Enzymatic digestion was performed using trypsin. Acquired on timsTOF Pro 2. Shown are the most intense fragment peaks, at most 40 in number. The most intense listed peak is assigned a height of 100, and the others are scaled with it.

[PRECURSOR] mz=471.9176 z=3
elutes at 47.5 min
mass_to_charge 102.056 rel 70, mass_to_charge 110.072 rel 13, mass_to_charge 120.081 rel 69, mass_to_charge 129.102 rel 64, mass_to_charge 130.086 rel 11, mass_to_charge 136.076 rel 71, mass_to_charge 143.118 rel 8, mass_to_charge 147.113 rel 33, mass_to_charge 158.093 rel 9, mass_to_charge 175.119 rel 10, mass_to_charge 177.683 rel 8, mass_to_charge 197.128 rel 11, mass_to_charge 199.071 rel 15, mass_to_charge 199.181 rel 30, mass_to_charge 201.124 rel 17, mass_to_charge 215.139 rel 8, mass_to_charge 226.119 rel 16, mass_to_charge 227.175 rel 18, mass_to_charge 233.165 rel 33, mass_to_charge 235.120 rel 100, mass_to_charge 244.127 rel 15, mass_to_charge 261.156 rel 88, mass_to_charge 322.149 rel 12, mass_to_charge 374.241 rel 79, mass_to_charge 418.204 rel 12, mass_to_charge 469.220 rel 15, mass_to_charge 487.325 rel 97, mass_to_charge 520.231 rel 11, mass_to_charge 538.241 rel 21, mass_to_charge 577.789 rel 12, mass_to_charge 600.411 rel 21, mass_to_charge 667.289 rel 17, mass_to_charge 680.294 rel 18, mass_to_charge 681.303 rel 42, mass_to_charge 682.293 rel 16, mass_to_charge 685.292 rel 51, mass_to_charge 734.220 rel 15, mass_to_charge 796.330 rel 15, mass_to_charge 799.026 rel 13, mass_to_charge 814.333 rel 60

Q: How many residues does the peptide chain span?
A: 12 residues long.

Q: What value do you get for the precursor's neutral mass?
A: 1412.731 Da, obtained as 3 × (m/z − 1.00728).

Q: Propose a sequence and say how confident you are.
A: HPSFSEELLLNK
Match confidence: 99%

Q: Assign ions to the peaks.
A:
- imm. E, 102.056
- imm. H, 110.072
- imm. F, 120.081
- y1-H2O, 129.102
- y1-NH3, 130.086
- y1, 147.113
- int(LL-CO), 199.181
- int(LL), 227.175
- b2, 235.120
- y2-NH3, 244.127
- y2, 261.156
- b3, 322.149
- y3, 374.241
- b4, 469.220
- y4, 487.325
- b5-H2O, 538.241
- y5, 600.411
- b6-H2O, 667.289
- b6, 685.292
- b7-H2O, 796.330
- b7, 814.333

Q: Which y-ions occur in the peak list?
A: y1, y2, y3, y4 and y5.